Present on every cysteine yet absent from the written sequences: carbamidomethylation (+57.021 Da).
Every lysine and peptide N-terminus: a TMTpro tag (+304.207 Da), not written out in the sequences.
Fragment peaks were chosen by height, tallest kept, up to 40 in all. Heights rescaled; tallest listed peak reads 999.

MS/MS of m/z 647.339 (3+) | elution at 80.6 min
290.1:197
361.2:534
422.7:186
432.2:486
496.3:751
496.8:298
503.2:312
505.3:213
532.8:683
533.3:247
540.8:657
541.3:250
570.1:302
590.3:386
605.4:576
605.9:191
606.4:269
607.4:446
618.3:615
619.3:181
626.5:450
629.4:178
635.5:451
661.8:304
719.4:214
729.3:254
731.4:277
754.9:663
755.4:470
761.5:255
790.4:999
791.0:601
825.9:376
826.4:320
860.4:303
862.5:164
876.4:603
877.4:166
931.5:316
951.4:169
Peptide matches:
  SGGAALTFAELDAAADR, probability 99%
Matched intensity: 57%; Protein: Siderophore biosynthesis non-ribosomal peptide synthetase modules (KY5_3423, A0A291Q9R1); Residues: 485-501; Organism: Streptomyces formicae; Neutral mass: 1938.995 Da
Labelled peaks:
* 290.1 = y2
* 361.2 = y3
* 432.2 = y4
* 503.2 = y5
* 618.3 = y6
* 731.4 = y7
* 860.4 = y8
* 931.5 = y9
* 590.3 = y11^2
* 761.5 = b6
* 862.5 = b7
* 505.3 = b8^2
* 540.8 = b9^2
* 605.4 = b10^2
* 661.8 = b11^2
* 719.4 = b12^2
* 754.9 = b13^2
* 790.4 = b14^2
* 825.9 = b15^2
* 496.3 = b8-H2O^2
* 619.3 = y6 iso1

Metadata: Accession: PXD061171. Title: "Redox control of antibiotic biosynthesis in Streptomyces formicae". Species of origin: Streptomyces formicae. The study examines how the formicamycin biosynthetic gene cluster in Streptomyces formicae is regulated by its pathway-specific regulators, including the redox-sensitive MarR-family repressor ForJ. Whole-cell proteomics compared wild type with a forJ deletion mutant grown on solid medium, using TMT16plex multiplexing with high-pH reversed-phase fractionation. The sample: material: whole-cell biomass; medium: SFM agar; time: 5 days growth. Digestion: trypsin. Run on Orbitrap Eclipse, fragmented with CID. Expect fragment mass errors of up to 0.5 m/z.